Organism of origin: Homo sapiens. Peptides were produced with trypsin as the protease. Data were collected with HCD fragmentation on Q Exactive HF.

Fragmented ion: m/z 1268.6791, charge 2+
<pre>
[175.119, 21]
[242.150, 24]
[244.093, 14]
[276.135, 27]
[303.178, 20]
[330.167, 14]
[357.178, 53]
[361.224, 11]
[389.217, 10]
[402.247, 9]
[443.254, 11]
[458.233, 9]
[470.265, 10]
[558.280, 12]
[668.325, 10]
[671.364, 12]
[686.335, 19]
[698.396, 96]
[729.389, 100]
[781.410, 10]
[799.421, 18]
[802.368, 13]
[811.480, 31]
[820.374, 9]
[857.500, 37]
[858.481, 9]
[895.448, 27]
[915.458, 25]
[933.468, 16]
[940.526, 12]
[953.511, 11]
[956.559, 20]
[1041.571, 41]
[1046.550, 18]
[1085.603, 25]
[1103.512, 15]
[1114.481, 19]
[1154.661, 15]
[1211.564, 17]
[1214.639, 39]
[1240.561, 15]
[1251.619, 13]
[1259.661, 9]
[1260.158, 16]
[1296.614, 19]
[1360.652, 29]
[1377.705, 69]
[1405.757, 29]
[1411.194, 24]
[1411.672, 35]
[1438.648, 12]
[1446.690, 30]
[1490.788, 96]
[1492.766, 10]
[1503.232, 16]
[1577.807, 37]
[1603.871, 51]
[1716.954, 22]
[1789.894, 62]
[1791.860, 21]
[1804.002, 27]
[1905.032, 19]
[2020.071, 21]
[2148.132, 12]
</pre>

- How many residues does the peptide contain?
  22 amino acid residues.

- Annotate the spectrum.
  y1 +R at 175.119, y6 at 729.389, y7 +K at 857.500, y8 +V at 956.559, y9 +E at 1085.603, y10 +E at 1214.639, y11 +Y at 1377.705, y12 +L at 1490.788, y13 +I at 1603.871, y14 +L at 1716.954, y15 +S at 1804.002, y17 +DT at 2020.071, y18 +Q at 2148.132, b3 +AGF at 276.135, b4 +I at 389.217, b8 at 820.374, b9 +L at 933.468, b10 +I at 1046.550, b17 at 1905.032, y11-NH3 at 1360.652, b8-H2O at 802.368, b9-H2O at 915.458, a4 at 361.224, p-H2O++ at 1259.661, p-NH3++ at 1260.158, int. IQ at 242.150, int. QD at 244.093, int. IQD at 357.178

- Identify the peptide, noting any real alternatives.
  AGFIQDTSLILYEEVKPNLTER
Certainty: 0.99

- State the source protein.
  Ubiquitin carboxyl-terminal hydrolase 7 (USP7, Q93009), residues 724 to 745.